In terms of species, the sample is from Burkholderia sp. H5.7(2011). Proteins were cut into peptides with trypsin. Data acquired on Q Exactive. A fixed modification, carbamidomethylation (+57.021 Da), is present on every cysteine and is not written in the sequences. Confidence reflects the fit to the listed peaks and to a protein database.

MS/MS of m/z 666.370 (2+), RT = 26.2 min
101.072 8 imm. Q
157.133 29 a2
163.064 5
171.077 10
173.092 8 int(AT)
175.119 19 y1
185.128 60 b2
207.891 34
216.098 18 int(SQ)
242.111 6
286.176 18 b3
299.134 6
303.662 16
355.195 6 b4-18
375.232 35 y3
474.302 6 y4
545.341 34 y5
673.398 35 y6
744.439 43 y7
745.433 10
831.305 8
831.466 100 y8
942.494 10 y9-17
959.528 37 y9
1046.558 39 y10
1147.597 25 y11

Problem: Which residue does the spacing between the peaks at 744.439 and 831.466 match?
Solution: The separation is 87.027, consistent with serine (S) at residue mass 87.032.

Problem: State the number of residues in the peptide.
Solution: It contains 13 residues.

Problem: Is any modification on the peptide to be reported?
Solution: No, there is none to report.

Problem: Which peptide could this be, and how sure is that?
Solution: LATSQSAQAVTVR
Probability: 0.99
Alternatives: none close